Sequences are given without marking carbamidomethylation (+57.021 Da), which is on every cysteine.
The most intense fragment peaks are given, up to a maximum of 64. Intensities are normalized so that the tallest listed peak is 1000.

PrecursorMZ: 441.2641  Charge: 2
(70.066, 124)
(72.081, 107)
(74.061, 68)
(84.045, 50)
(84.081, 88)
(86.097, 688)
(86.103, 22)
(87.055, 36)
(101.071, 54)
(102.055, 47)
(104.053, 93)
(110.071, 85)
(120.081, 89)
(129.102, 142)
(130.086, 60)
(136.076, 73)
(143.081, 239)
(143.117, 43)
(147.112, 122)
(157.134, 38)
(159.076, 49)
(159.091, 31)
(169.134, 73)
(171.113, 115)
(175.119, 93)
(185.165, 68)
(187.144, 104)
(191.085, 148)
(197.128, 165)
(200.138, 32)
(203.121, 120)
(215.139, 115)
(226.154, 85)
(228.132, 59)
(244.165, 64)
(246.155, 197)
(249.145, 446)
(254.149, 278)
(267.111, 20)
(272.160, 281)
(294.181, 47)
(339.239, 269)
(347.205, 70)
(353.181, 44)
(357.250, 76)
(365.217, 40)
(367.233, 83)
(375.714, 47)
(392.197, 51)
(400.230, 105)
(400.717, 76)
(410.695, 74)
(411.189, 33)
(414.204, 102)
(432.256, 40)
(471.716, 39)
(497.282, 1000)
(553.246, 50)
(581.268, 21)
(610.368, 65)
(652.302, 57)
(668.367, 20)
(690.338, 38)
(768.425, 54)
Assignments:
175.12 → y1 +R
400.23 → y3 +PQ
497.28 → y4 +P
249.15 → y4^2+
610.37 → y5 +L
171.11 → b2 +LG
272.16 → b3 +T
347.21 → y6-H2O^2+
375.71 → y7-H2O^2+
254.15 → b3-H2O
367.23 → b4-H2O
143.12 → a2
244.17 → a3
432.26 → precursor-H2O^2+
159.08 → int GT
187.14 → int TL-CO
197.13 → int TL-H2O
215.14 → int TL
70.07 → Imm-P
74.06 → Imm-T
84.05 → Imm-Q-NH3
86.10 → Imm-L/I
101.07 → Imm-Q
Candidates, best first:
* LGTLPPQR	0.99
Modified residues: none | Molecular formula: C39H68N12O11 | Monoisotopic mass: 880.5131 Da | Error: +0.7 ppm | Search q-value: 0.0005 | From protein: SMB domain-containing protein (PSYICH_LOCUS1891, A0A9P0CIX3) | Protein's organism: Psylliodes chrysocephalus | Order not shown by the fragments: L1-G2, P6-Q7

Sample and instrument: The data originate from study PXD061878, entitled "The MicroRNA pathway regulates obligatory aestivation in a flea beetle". The biological source of the sample is Psylliodes chrysocephalus. Sample conditions: material: whole body, adult females (pool of 4). Enzyme used for proteolysis: trypsin. The instrument in this experiment was Q Exactive; ions were fragmented by HCD.